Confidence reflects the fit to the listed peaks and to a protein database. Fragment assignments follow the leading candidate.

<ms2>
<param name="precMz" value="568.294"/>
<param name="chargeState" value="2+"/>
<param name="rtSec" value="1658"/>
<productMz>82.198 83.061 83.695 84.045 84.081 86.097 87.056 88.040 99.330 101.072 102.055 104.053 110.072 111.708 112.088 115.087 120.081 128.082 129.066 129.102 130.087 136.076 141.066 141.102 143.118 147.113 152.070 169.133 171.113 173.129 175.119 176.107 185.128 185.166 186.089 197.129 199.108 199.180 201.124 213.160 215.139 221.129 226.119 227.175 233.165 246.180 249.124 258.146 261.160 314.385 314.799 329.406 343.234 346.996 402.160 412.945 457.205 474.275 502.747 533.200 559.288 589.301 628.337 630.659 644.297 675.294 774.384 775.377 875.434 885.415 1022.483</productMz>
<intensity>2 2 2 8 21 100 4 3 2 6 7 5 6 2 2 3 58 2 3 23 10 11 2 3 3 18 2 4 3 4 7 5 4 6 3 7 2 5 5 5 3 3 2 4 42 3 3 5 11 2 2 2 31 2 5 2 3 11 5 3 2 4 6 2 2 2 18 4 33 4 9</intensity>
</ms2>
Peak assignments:
y1	147.113
y2	246.180
y3	343.234
y4	474.275
y5	589.301
y7	774.384
y8	875.434
b2	261.160
y1-H2O	129.102
y1-NH3	130.087
y9-H2O++	502.747
b6-H2O	644.297
a2	233.165
precursor-H2O++	559.288
int(PV-CO)	169.133
int(GQ)	186.089
int(PV)	197.129
int(FT-CO)	221.129
int(FT)	249.124
int(TGQD)	402.160
immonium Q-NH3	84.045
immonium K-NH3	84.081
immonium L/I	86.097
immonium D	88.040
immonium Q	101.072
immonium M	104.053
immonium F	120.081
Best hit: LFTGQDMPVK - 0.99
Elemental formula: C51H82N12O15S | Calculated monoisotopic mass: 1134.5743 Da | Intensity explained: 73% | Bonds covered: 7 of 9 | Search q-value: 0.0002 | Source protein: Shikimate dehydrogenase (NADP(+)) (aroE, B0ME96) | Protein positions: 272-281 | Precursor neutral mass: 1134.573 Da | Order taken from the database: L1-F2, G4-Q5

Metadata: Species listed for the study: Anaerostipes caccae and Pseudoramibacter alactolyticus. Digested with trypsin. Recorded with HCD fragmentation (instrument: Q Exactive).